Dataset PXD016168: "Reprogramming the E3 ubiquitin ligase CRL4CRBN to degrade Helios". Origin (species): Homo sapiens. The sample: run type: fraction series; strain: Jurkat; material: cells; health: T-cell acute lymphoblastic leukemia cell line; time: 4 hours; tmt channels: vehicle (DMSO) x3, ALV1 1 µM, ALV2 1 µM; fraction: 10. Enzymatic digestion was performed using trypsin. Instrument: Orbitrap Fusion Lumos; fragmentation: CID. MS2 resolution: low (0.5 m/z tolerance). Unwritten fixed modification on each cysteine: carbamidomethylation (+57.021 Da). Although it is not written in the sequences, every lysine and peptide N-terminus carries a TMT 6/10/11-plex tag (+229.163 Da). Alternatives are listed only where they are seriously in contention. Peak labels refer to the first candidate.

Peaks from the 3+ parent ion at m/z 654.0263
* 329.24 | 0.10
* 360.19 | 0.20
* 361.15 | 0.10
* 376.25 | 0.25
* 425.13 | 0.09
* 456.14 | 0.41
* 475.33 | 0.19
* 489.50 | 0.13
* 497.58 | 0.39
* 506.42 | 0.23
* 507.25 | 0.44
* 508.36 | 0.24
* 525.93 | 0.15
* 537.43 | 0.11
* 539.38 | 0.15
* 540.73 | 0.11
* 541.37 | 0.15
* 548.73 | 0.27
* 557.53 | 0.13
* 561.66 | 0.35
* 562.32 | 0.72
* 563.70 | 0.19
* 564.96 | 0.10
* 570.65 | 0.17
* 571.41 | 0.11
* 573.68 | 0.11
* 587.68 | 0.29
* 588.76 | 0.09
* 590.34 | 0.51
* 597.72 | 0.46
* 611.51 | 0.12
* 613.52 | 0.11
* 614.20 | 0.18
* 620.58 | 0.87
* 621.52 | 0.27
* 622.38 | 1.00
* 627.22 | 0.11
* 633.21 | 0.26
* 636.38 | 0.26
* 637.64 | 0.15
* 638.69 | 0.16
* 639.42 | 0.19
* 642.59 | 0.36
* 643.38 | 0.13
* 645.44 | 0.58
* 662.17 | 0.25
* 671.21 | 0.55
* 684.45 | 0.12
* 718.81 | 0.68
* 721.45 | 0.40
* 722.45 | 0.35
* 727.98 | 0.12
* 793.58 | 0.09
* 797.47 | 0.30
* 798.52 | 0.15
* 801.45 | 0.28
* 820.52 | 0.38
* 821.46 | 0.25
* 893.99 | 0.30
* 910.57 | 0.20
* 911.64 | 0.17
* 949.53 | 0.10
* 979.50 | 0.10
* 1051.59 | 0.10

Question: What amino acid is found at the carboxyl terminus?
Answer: The residue is arginine (R).

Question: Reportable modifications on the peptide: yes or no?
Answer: Yes (oxidation on M12).

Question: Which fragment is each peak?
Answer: 360.19 y3+ +NAR, 507.25 y4+ +M(+15.99), 721.45 y6+ +TL, 820.52 y7+ +V, 949.53 y8+ +E, 475.33 y8++, 525.93 y9++ +T, 684.45 b4+, 797.47 b5+ +I, 910.57 b6+ +L, 506.42 b7++ +T, 671.21 b10++ +EVT, 497.58 b7-H2O++, 620.58 b9++ or y5+, 798.52 b5+ M+1, 821.46 y7+ M+1

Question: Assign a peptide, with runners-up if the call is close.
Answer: ELDPILTEVTLM(+15.99)NAR
Conf.: firm
Other possibilities: none close